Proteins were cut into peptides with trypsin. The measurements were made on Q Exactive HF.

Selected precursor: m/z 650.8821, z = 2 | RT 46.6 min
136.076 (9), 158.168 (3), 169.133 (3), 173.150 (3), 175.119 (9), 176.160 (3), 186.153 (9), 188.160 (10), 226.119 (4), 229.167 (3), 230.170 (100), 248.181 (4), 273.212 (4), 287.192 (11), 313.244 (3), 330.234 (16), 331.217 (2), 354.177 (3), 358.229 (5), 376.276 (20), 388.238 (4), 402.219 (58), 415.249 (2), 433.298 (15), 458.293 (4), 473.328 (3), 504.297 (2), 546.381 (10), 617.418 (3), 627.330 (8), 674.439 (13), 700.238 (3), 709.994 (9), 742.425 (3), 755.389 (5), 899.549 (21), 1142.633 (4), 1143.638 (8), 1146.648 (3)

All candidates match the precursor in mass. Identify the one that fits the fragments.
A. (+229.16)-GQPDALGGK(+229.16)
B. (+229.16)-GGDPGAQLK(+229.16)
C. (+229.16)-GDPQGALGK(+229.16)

C, which is (+229.16)-GDPQGALGK(+229.16).

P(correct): 99%
Fragment assignments: y1 (376.276), y2 (433.298), y3 (546.381), y4 (617.418), y5 (674.439), y7 (899.549), b1 (287.192), b2 (402.219), b4 (627.330), b6 (755.389), internal PQ (226.119), internal PQGA (354.177), whole tag (230.170)